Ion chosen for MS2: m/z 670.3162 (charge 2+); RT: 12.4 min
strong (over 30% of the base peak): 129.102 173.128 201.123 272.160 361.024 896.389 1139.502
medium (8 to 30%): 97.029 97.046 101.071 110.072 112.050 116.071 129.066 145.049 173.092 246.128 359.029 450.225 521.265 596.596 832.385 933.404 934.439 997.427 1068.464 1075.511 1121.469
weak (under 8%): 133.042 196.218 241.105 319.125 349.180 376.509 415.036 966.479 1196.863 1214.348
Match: TVAATNM[Oxidation]NATSSR, probability 99%
Share of listed intensity explained: 54%
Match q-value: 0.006
Precursor neutral mass: 1338.618 Da
Fragment assignments: 173.092 [internal AT] | 173.128 [a2] | 201.123 [b2] | 272.160 [b3] | 349.180 [y3] | 450.225 [y4] | 521.265 [y5] | 832.385 [y8-64] | 896.389 [y8] | 997.427 [y9] | 1068.464 [y10] | 1075.511 [y11-64] | 1139.502 [y11]

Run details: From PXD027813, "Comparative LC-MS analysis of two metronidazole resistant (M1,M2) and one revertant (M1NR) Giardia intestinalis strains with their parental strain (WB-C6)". The sample is from Giardia lamblia ATCC 50803. Experimental condition: material: trophozoite cells; medium: TYI-S-33; strain: WB-C6; genotype: parental, metronidazole sensitive. Digestion enzyme: trypsin. MS instrument: Q Exactive Plus | fragmentation: HCD.